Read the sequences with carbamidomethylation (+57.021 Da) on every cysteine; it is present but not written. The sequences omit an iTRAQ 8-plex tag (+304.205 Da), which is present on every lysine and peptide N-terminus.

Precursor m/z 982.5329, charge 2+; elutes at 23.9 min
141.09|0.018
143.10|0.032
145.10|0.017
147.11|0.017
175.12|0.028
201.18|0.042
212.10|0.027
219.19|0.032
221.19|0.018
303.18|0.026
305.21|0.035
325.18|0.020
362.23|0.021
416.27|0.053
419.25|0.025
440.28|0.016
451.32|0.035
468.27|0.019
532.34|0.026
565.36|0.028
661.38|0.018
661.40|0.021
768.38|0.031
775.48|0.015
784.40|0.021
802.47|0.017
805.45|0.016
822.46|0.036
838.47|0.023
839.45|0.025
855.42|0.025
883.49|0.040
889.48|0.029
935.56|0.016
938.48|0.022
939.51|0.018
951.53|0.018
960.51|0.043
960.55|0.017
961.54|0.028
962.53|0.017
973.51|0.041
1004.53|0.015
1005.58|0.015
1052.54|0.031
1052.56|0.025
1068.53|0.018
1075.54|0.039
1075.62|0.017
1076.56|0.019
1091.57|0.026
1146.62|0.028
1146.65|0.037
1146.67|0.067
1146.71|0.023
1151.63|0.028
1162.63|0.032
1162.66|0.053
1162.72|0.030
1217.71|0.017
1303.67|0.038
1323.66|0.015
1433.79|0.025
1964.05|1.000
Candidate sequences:
1. GGIELN(deam)DSATVADLQR 80%
Measured neutral mass: 1963.051 Da
Annotated peaks:
y1: 175.12
y2: 303.18
y3: 416.27
y9: 960.51
y10: 1075.54
y12: 1303.67
b1: 362.23
b3: 532.34
b4: 661.38
b6: 889.48
b7: 1004.53
precursor-H2O++: 973.51
cleaved tag: 305.21

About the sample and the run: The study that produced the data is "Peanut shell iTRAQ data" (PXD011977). Source species: Arachis hypogaea. Recorded for this sample: run type: fraction series; material: shell; extract: high-pH reversed-phase peptide fraction; itraq channels: mixed treatment conditions. The enzyme used for digestion was trypsin. The experiment used TripleTOF 5600 as its mass spectrometer.